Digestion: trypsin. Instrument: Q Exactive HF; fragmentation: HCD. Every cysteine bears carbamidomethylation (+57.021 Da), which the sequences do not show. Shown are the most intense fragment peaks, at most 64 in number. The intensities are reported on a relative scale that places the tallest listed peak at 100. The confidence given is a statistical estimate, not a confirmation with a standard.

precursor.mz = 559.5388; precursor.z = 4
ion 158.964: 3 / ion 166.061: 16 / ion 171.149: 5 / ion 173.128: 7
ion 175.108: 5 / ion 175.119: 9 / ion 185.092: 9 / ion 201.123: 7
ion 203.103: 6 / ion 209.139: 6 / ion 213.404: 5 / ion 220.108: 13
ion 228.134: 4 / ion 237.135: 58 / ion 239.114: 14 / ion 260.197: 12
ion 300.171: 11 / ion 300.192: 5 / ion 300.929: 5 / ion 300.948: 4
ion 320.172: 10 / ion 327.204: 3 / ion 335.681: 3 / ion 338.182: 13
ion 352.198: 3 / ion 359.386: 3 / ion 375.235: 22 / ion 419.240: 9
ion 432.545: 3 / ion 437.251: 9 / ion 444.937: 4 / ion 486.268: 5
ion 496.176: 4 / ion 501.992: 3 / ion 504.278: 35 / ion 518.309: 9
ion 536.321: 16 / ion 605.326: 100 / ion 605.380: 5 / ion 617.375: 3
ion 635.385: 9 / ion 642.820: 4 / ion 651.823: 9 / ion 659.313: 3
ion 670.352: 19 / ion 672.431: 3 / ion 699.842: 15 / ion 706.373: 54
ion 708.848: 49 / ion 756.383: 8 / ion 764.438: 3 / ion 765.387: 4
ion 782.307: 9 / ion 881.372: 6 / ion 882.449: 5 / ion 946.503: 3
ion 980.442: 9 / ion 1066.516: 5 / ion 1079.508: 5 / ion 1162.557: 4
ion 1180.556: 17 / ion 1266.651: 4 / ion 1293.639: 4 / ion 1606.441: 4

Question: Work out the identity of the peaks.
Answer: 175.119 y1, 375.235 y3, 504.278 y4, 605.326 y5, 706.373 y6, 237.135 b2, 338.182 b3, 437.251 b4, 536.321 b5, 635.385 b6, 651.823 b12^2, 708.848 b13^2, 765.387 b14^2, 486.268 y4-H2O, 320.172 b3-H2O, 419.240 b4-H2O, 518.309 b5-H2O, 617.375 b6-H2O, 642.820 b12-H2O^2, 699.842 b13-H2O^2, 756.383 b14-H2O^2, 209.139 a2, 173.128 internal-TV-CO, 175.108 internal-TT-CO, 185.092 internal-TT-H2O, 201.123 internal-TV, 203.103 internal-TT, 228.134 internal-NI, 239.114 internal-HT, 300.192 internal-TVV, 496.176 internal-HDEN

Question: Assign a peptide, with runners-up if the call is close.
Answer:
#1 VHTVVVSAQHDENITTESLR (high, 99%)

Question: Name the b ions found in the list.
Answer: b2, b3, b4, b5, b6, b12, b13 and b14.

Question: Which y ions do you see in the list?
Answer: y1, y3, y4, y5 and y6.